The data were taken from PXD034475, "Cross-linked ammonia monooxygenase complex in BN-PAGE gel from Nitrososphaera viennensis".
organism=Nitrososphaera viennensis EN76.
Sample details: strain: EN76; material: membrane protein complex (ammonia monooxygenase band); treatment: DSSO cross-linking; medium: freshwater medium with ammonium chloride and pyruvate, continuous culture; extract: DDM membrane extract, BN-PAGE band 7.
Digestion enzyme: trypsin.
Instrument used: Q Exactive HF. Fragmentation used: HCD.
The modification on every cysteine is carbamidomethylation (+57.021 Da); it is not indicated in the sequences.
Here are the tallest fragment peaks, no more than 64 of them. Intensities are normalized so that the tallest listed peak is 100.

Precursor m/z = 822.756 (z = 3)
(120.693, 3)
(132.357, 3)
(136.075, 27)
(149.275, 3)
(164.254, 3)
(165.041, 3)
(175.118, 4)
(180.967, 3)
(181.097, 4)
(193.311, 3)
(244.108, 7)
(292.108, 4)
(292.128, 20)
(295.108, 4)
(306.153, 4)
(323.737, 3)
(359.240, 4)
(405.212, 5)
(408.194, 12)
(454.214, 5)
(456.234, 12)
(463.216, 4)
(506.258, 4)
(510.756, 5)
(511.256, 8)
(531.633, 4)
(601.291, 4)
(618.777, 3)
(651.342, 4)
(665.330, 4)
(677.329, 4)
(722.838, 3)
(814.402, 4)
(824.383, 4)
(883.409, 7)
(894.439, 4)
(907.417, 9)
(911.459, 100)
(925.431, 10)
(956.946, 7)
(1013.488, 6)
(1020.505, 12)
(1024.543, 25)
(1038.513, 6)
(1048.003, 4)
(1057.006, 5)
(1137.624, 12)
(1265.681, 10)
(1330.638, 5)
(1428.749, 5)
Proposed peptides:
1) M[Oxidation]FISTVETIYQIIPYYEALR - firm
Elemental formula: C116H176N24O33S
Calculated monoisotopic mass: 2465.2552 Da
Backbone bonds with an ion: 13 of 19
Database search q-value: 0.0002
Protein's organism: Nitrososphaera viennensis
Observed mass: 2465.246 Da
Identified fragments:
136.075	immonium Y
175.118	y1
292.128	YQ internal
295.108	b2
359.240	y3
405.212	IYQ internal
408.194	b3
456.234	y7²⁺
506.258	TIYQ internal
651.342	y5
677.329	b6-H2O
814.402	y6
824.383	b7
894.439	y7-NH3
907.417	b8-H2O
911.459	y7
925.431	b8
1020.505	b9-H2O
1024.543	y8
1038.513	b9
1137.624	y9
1265.681	y10
1428.749	y11